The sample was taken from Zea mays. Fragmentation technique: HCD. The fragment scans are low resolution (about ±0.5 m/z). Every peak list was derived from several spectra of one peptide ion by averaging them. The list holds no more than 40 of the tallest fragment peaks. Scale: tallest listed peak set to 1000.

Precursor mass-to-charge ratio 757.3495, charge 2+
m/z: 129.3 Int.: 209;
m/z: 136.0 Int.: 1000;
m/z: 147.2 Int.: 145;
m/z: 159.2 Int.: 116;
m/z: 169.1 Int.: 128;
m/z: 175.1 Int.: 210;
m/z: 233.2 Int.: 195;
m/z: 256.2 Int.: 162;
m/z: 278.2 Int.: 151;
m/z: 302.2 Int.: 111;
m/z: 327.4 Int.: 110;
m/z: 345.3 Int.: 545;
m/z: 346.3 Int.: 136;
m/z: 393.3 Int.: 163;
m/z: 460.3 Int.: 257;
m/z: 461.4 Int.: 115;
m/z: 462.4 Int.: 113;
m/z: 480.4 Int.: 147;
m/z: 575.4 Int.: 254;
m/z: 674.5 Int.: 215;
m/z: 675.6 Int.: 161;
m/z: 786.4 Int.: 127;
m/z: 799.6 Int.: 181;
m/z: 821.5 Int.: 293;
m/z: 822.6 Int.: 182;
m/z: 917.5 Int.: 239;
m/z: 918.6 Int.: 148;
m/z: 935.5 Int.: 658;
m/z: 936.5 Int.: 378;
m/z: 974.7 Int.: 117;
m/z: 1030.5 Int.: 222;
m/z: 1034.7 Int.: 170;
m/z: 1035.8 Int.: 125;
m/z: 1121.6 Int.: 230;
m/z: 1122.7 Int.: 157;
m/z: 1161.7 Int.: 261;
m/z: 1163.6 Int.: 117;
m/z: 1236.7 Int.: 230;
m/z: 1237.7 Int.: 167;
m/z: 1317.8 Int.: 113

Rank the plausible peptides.
  YNDSVNFVDDGIR 99%

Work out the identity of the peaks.
175.1: y1 | 278.2: b2 | 327.4: y3-H2O | 345.3: y3 | 393.3: b3 | 460.3: y4 | 480.4: b4 | 575.4: y5 | 674.5: y6 | 821.5: y7 | 822.6: y7 13C | 917.5: y8-H2O | 918.6: y8-H2O 13C | 935.5: y8 | 936.5: y8 13C | 1034.7: y9 | 1035.8: y9 13C | 1121.6: y10 | 1122.7: y10 13C | 1236.7: y11 | 1237.7: y11 13C